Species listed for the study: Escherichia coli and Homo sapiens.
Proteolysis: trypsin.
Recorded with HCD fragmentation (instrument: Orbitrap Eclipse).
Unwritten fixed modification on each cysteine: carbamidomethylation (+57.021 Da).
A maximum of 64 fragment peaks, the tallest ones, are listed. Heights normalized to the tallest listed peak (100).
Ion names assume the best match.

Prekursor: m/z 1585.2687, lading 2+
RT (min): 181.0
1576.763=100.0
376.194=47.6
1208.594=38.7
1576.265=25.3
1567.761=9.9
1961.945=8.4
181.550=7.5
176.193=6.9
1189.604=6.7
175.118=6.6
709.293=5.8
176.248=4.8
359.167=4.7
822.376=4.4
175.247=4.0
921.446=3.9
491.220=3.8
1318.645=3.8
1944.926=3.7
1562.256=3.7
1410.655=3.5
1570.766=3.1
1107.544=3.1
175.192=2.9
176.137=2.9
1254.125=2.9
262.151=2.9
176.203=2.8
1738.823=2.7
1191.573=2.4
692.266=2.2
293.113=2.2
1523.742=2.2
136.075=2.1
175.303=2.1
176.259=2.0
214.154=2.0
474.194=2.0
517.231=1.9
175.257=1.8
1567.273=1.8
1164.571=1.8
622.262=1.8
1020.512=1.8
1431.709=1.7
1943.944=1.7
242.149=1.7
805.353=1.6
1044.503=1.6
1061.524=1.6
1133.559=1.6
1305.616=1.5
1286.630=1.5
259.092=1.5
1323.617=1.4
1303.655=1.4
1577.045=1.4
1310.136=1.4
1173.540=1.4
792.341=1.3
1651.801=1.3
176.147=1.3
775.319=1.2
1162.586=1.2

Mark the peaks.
{"175.118": "y(1) +R", "262.151": "y(2) +S", "376.194": "y(3) +N", "491.220": "y(4) +D", "622.262": "y(5) +M", "709.293": "y(6) +S", "822.376": "y(7) +L", "921.446": "y(8) +V", "1020.512": "y(9) +V", "1107.544": "y(10) +S", "1208.594": "y(11) +T", "1323.617": "y(12) +D", "1410.655": "y(13) +S", "1523.742": "y(14) +I", "1651.801": "y(15) +Q", "1738.823": "y(16) +S", "1189.604": "y(21)++", "1254.125": "y(22)++ +E", "1318.645": "y(23)++ +E", "242.149": "b(2) +QL", "792.341": "b(6)", "1061.524": "b(8) +IR", "1303.655": "b(10) +EL", "1431.709": "b(11) +Q", "1961.945": "b(16)", "359.167": "y(3)-NH3", "474.194": "y(4)-NH3", "692.266": "y(6)-NH3", "805.353": "y(7)-NH3", "1191.573": "y(11)-NH3", "1305.616": "y(12)-H2O", "1310.136": "y(23)-NH3++", "517.231": "b(4)-NH3", "775.319": "b(6)-NH3", "1044.503": "b(8)-NH3", "1173.540": "b(9)-NH3", "1286.630": "b(10)-NH3", "1943.944": "b(16)-H2O", "1944.926": "b(16)-NH3", "214.154": "a(2)", "1576.265": "p-H2O++", "1576.763": "p-NH3++", "259.092": "internal EE", "293.113": "internal YE", "136.075": "imm(Y)"}

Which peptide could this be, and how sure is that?
QLYEEEIRELQSQISDTSVVLSMDNSR (0.99)

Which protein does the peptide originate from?
Keratin, type II cytoskeletal 8 (KRT8, P05787, Homo sapiens), residues 226 to 252.